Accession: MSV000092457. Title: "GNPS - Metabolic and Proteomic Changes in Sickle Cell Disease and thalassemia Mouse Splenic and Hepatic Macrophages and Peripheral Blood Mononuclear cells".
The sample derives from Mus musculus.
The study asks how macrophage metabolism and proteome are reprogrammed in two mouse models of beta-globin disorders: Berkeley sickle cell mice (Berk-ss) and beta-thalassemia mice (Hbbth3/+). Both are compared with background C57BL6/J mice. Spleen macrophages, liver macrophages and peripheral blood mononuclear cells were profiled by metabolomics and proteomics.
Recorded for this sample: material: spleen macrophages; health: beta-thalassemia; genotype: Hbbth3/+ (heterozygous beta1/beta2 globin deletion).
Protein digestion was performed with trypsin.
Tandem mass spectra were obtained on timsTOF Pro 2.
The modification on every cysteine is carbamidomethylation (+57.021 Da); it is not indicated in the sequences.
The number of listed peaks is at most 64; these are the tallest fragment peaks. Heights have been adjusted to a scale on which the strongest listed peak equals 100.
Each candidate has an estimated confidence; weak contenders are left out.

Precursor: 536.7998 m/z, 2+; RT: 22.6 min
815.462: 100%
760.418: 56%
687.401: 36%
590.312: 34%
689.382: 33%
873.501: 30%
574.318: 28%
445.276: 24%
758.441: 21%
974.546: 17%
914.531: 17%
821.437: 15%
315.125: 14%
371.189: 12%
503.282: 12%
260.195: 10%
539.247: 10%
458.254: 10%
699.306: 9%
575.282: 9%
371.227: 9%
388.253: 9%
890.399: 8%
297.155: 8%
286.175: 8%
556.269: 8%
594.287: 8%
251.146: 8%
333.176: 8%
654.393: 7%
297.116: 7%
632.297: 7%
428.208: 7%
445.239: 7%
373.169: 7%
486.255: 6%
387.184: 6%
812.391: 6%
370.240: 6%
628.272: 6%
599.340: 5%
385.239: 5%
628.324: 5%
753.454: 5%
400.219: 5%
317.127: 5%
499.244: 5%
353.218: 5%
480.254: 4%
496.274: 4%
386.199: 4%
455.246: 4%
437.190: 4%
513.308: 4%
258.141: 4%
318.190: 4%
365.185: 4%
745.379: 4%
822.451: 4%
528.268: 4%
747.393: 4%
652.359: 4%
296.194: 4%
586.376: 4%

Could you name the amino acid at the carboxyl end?
Lysine (K).

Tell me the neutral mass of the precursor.
From (m/z − 1.00728) × 2 we get 1071.585 Da.

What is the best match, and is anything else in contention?
SAVGALEGQLK (0.99)

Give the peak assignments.
815.46 [y(8)], 687.40 [y(6)], 574.32 [y(5)], 445.28 [y(4)], 758.44 [y(7)], 914.53 [y(9)], 371.19 [internal-GALE], 260.20 [y(2)], 371.23 [y(3)-NH3], 388.25 [y(3)], 297.16 [b(4)-H2O], 628.32 [b(7)], 386.20 [b(5)], 258.14 [b(3)]